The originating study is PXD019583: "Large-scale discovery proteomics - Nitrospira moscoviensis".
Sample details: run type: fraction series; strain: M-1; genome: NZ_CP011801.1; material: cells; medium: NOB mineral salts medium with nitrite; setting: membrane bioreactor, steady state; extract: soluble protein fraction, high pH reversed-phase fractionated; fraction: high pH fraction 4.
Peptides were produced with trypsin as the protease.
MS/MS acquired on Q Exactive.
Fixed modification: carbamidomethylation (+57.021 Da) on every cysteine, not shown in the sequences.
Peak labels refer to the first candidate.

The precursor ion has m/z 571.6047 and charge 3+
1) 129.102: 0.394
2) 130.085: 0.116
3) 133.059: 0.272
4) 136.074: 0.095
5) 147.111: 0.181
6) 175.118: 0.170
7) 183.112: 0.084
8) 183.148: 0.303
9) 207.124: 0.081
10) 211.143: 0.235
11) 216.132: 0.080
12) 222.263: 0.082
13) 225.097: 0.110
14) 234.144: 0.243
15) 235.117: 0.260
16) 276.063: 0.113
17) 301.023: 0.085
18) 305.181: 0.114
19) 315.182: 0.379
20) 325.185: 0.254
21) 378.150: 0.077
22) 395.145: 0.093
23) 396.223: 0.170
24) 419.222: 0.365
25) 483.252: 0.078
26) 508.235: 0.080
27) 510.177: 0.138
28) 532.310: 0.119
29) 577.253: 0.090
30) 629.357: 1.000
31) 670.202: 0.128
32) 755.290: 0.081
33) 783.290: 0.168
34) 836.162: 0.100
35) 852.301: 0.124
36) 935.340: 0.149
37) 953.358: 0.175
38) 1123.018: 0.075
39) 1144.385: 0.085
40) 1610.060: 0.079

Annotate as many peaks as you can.
mz,ion
147.111,y1
234.144,y2
305.181,y3
419.222,y4
532.310,y5
629.357,y6
315.182,y6++
276.063,b2
510.177,b4
670.202,b5
783.290,b6
129.102,y1-H2O
130.085,y1-NH3
216.132,y2-H2O
852.301,b7-H2O
953.358,b8-H2O
755.290,a6
183.148,int. IP-CO
207.124,int. PH-CO
211.143,int. IP
235.117,int. PH
325.185,int. PIN
395.145,int. CPH
396.223,int. PINA
483.252,int. PINAS
508.235,int. PHCL

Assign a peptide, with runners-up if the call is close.
DCPHCLSTIPINASK (0.99)

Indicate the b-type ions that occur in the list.
b2, b4, b5 and b6.

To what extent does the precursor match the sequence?
The error is -5.8 ppm, given a calculated m/z of 571.6080.